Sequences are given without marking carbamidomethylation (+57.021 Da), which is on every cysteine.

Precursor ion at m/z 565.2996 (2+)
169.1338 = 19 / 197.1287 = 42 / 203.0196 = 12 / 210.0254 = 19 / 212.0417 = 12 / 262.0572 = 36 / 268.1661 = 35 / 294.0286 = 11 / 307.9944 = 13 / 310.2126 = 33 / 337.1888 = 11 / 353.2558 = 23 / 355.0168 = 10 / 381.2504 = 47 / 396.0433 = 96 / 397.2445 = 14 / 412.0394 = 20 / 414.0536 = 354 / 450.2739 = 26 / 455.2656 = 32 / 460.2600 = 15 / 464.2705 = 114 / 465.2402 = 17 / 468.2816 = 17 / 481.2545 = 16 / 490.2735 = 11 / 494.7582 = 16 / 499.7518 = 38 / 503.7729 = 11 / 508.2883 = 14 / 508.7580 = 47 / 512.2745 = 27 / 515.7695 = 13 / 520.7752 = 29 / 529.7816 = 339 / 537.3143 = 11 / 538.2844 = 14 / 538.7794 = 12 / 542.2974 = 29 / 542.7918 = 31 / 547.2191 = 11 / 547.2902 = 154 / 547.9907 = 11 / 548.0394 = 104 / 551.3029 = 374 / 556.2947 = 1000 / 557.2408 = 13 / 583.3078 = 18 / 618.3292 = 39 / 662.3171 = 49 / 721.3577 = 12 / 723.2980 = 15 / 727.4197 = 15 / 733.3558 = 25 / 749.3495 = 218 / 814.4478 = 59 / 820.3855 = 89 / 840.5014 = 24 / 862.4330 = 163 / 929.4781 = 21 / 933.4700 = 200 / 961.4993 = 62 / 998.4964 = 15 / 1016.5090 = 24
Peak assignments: [(556.2947, "p-H2O++"), (749.3495, "y6"), (933.4700, "y8"), (862.4330, "y7"), (381.2504, "b4"), (197.1287, "b2"), (268.1661, "b3"), (353.2558, "a4"), (169.1338, "a2"), (515.7695, "y9++")]
Best hit: VPALDMNLEK
P(correct): 0.90
Formula: C49H84N12O16S
Calculated mass: 1128.5849 Da
Cleavages seen: 4 of 9
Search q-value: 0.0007
Observed mass: 1128.585 Da
Order not shown by the fragments: D5-K10

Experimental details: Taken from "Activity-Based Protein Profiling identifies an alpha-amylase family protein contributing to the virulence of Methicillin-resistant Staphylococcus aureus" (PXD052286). Origin (species): Staphylococcus aureus. Conditions of this sample: strain: USA300 JE2; material: cells; medium: tryptic soy agar with 100 mM MgCl2; time: 24 h growth; extract: streptavidin enrichment of probe-labelled proteins. Cleaved with trypsin. Data were collected with CID fragmentation on LTQ Orbitrap.